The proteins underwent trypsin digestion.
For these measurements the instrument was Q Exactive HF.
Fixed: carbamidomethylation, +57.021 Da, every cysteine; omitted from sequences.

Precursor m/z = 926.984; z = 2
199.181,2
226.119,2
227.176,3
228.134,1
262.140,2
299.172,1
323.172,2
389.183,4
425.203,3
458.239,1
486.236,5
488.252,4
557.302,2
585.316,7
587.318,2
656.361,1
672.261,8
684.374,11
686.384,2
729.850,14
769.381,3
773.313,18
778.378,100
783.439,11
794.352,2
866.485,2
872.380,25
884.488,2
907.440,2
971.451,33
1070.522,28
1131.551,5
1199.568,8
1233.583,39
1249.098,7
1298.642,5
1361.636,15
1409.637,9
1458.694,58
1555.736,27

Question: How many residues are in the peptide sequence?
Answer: It has 16 residues.

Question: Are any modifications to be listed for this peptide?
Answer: The answer is no.

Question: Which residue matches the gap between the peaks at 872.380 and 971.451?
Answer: The gap is 99.071, which matches valine (V), residue mass 99.068.

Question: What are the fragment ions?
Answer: 262.140 [y2 +DK], 425.203 [y3 +Y], 672.261 [y5 +SC], 773.313 [y6 +T], 872.380 [y7 +V], 971.451 [y8 +V], 1070.522 [y9 +V], 1233.583 [y10 +Y], 1361.636 [y11 +Q], 1458.694 [y12 +P], 729.850 [y12(2+)], 1555.736 [y13 +P], 778.378 [y13(2+)], 227.176 [b2 +LI], 783.439 [b7], 199.181 [a2], 226.119 [int(PQ)], 323.172 [int(PPQ)], 389.183 [int(PQY)], 486.236 [int(PPQY)], 488.252 [int(PQYV)], 587.318 [int(PQYVV)], 684.374 [int(PPQYVV)], 686.384 [int(PQYVVV)]

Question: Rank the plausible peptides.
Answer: LIAPPQYVVVTSCYDK
Probability correct: 0.99

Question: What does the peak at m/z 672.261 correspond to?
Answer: The peak at m/z 672.261 is y5: the last 5 residues (SCYDK), charge 1+.

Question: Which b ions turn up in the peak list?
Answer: b2 and b7.

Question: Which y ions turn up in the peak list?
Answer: y2, y3, y5, y6, y7, y8, y9, y10, y11, y12 and y13.

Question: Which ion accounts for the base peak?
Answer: m/z 778.378: y13(2+), the last 13 residues (PPQYVVVTSCYDK), charge 2+.